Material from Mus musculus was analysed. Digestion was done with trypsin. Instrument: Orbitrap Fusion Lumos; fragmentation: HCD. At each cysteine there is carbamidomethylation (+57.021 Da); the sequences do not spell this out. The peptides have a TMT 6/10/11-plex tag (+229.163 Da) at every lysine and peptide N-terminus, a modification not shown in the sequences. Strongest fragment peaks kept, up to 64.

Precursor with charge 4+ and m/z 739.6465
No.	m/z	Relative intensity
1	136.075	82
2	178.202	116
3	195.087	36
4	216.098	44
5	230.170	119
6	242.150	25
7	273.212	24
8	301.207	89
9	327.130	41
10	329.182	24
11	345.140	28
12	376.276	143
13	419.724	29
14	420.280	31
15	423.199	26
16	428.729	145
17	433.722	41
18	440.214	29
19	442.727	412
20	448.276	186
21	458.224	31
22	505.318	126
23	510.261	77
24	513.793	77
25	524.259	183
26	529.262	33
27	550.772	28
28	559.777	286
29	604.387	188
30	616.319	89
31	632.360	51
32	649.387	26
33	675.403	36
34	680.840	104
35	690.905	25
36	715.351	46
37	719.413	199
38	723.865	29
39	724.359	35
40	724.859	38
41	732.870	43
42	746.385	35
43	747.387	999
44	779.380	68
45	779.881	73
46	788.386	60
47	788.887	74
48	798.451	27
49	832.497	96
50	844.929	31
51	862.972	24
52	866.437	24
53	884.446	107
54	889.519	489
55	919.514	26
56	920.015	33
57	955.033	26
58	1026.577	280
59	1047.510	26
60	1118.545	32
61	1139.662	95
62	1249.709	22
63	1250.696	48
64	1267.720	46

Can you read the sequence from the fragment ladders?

Given a precursor m/z of 739.6465 and a charge of 4+, the neutral mass equals 2954.557 Da.

Start at 19.018 (water plus a proton) and follow the y series from the C-terminus:
y1 376.276: +357.258 = K(+229.16)
y2 505.318: +129.042 = E
y3 604.387: +99.069 = V
y4 719.413: +115.026 = D
y5 832.497: +113.084 = L/I
y6 889.519: +57.022 = G
y7 1026.577: +137.058 = H
y8 1139.662: +113.085 = L/I
y9 1267.720: +128.058 = Q
From the last y ion up to MH+: 1687.84 = a stretch of undetermined residues

b ions, from the N-terminus, starting at a proton (1.007):
b1 301.207: +300.200 = A with the terminal +229.16
b2 448.276: +147.069 = F
b4 632.360: +184.084 = a gap that could be P + S
b5 747.387: +115.027 = D
b6 884.446: +137.059 = H
b7 1047.510: +163.064 = Y
b8 1118.545: +71.035 = A

From b 1118.545, y 1267.720 and the neutral mass: 570.31 = a stretch of undetermined residues

Combined: AF(184.084 Da)DHYA(570.31 Da)QLHGLDVEK. These steps give only the mass of each gap. Each L may be isoleucine.

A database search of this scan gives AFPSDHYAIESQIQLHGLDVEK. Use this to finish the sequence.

PS weighs 184.085, for the gap of 184.084.
IESQI weighs 570.301, for the gap of 570.31.
Peptide mass: 2954.554 Da (calculated).

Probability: 99%
Explained peaks: {"b5": 747.387, "y6": 889.519, "b6²⁺": 442.727, "b8²⁺": 559.777, "y7": 1026.577, "y4": 719.413, "y3": 604.387, "b2": 448.276, "b7²⁺": 524.259, "y1": 376.276, "y2": 505.318, "intact tag": 230.170, "b6": 884.446, "b10²⁺": 680.840, "y5": 832.497, "y8": 1139.662, "b1": 301.207, "b9²⁺": 616.319, "imm. Y": 136.075, "y7²⁺": 513.793, "b12²⁺ iso1": 788.887, "b12-H2O²⁺ iso1": 779.881, "b12-H2O²⁺": 779.380, "b12²⁺": 788.386, "b4": 632.360, "y9-NH3": 1250.696, "b11-H2O²⁺": 715.351, "y9": 1267.720, "internal SQ": 216.098, "b6-H2O²⁺": 433.722, "internal ESQ-H2O": 327.130, "b11²⁺ iso1": 724.859, "internal HG": 195.087, "b18³⁺": 746.385, "b11²⁺": 724.359, "y14²⁺ iso1": 920.015, "b8": 1118.545, "a2": 420.280, "internal IESQ": 458.224, "b13²⁺": 844.929, "internal ESQ": 345.140, "b8-H2O²⁺": 550.772, "y12²⁺": 798.451, "y14²⁺": 919.514, "y15²⁺": 955.033, "internal HGLD": 423.199, "b7": 1047.510, "internal QI": 242.150, "y10²⁺": 690.905, "b6-H2O": 866.437, "internal SQI": 329.182, "y13²⁺": 862.972, "a1": 273.212, "y9-H2O": 1249.709}